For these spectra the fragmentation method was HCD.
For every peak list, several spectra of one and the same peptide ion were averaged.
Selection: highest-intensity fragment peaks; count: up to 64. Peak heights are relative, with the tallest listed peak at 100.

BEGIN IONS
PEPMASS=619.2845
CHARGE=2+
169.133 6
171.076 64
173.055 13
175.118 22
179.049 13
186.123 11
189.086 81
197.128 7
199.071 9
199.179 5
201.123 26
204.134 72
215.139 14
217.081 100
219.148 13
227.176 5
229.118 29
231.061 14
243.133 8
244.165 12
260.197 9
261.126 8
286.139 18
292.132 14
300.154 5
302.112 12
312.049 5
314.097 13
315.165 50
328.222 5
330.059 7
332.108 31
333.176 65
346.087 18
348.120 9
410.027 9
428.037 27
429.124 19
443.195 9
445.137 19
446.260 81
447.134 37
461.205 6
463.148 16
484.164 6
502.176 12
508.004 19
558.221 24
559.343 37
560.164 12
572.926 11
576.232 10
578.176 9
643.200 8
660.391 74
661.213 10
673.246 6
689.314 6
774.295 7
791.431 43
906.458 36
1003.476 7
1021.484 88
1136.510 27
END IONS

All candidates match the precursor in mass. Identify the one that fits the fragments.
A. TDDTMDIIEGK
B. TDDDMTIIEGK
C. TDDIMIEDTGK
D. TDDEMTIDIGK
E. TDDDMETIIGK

B, TDDDMTIIEGK. Matching b and y ions: 9 for A, 13 for B, 8 for C, 6 for D and 10 for E.

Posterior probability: 99%
Identified fragments: 186.123 y2-18, 189.086 a2, 197.128 TI-18 internal, 199.071 b2-18, 199.179 II-28 internal, 204.134 y2, 215.139 TI internal, 217.081 b2, 227.176 II internal, 231.061 DD internal, 243.133 IE internal, 300.154 IEG internal, 314.097 b3-18, 315.165 y3-18, 328.222 TII internal, 332.108 b3, 333.176 y3, 346.087 DDD internal, 348.120 DMT internal, 429.124 b4-18, 446.260 y4, 447.134 b4, 461.205 DMTI internal, 463.148 DDMT internal, 559.343 y5, 560.164 b5-18, 578.176 b5, 660.391 y6, 661.213 b6-18, 774.295 b7-18, 791.431 y7, 906.458 y8, 1003.476 y9-18, 1021.484 y9, 1136.510 y10